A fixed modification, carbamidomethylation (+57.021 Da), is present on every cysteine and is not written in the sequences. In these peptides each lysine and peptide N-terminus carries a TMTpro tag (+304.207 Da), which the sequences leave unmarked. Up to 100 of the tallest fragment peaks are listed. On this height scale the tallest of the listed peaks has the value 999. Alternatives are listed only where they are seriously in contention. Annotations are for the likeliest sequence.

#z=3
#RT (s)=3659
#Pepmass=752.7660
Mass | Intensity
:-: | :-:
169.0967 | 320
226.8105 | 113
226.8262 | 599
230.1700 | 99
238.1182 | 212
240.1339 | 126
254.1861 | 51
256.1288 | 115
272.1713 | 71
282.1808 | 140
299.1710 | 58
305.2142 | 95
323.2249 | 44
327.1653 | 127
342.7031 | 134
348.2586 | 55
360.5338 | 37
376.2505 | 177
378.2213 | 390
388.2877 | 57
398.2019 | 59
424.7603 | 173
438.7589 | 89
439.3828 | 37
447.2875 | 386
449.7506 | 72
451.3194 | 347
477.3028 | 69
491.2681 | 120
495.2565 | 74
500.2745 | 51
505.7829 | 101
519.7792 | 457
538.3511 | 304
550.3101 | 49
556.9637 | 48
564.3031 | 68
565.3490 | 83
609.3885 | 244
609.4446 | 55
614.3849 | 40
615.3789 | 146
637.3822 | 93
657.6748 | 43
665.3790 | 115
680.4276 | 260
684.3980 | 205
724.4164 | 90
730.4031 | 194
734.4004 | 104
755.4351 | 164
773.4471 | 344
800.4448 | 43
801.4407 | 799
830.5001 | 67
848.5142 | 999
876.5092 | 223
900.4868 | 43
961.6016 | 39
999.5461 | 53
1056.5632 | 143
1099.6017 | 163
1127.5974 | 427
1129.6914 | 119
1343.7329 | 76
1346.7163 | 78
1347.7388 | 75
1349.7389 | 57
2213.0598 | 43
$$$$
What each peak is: y(1) 451.32; y(2) 538.35; y(3) 609.39; y(4) 680.43; y(6) 848.51; y(6)++ 424.76; y(7) 961.60; y(9) 1129.69; y(9)++ 565.35; b(1) 376.25; b(2) 447.29; b(4) 615.38; b(5) 730.40; b(6) 801.44; b(8) 999.55; b(9) 1056.56; b(10) 1127.60; y(6)-H2O 830.50; y(14)-NH3++ 755.44; a(1) 348.26; a(6) 773.45; a(10) 1099.60; AP internal 169.10; PTG-H2O internal 238.12; APA internal 240.13; PTG internal 256.13; PAL internal 282.18; APTG internal 327.17; PAAAS internal 398.20; PTGAPA internal 495.26; whole tag 305.21
Proposed peptide: AAPAS[Formyl]APTGAPALPAAASK
Chance of being right: 40%
Other candidates: AAPASAPT[Formyl]GAPALPAAASK (prob. 40%)
These differ only in where the modification sits.
Observed mass: 2255.276 Da

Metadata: The protein sample was treated with trypsin for digestion. Measured on Orbitrap Fusion Lumos.